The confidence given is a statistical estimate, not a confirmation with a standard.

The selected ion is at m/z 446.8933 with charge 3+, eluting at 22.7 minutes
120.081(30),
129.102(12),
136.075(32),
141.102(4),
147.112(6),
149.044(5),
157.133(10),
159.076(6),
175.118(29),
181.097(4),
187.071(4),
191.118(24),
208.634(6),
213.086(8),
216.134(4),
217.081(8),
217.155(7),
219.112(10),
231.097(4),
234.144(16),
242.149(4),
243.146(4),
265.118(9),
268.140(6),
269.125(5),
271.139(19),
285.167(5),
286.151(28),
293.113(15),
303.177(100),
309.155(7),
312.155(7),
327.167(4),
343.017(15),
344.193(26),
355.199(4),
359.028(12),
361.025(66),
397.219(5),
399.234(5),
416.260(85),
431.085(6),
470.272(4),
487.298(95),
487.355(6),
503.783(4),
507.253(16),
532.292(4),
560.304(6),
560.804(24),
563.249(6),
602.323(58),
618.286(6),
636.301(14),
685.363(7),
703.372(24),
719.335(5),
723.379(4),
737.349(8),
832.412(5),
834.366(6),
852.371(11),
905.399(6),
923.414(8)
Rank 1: TK[GG]YETDAIQR
Confidence: near certain
Chemical formula: C56H91N17O21; Monoisotopic mass: 1337.6575 Da; Cleavages seen: 8 of 9; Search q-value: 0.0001
Peak annotations: 136.075 Y immonium; 159.076 internal DA-CO; 175.118 y(1); 187.071 internal DA; 208.634 y(3)(2+); 213.086 internal ET-H2O; 217.081 internal TD; 231.097 internal ET; 242.149 internal IQ; 265.118 internal YE-CO; 285.167 y(2)-H2O; 286.151 y(2)-NH3; 293.113 internal YE; 303.177 y(2); 327.167 b(2)-NH3; 344.193 b(2); 399.234 y(3)-NH3; 416.260 y(3); 470.272 y(4)-NH3; 487.298 y(4); 507.253 b(3); 602.323 y(5); 618.286 b(4)-H2O; 636.301 b(4); 685.363 y(6)-H2O; 703.372 y(6); 719.335 b(5)-H2O; 737.349 b(5); 832.412 y(7); 834.366 b(6)-H2O; 852.371 b(6); 905.399 b(7)-H2O; 923.414 b(7)

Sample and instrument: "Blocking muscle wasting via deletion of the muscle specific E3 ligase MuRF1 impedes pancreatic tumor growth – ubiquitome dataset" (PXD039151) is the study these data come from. The sample was prepared from Mus musculus. Sample conditions: material: tibialis anterior muscle (pooled); extract: diGly (K-ε-GG) ubiquitin remnant peptide enrichment. The digesting enzyme was trypsin. Tandem mass spectra were obtained on Orbitrap Fusion Lumos by means of HCD fragmentation.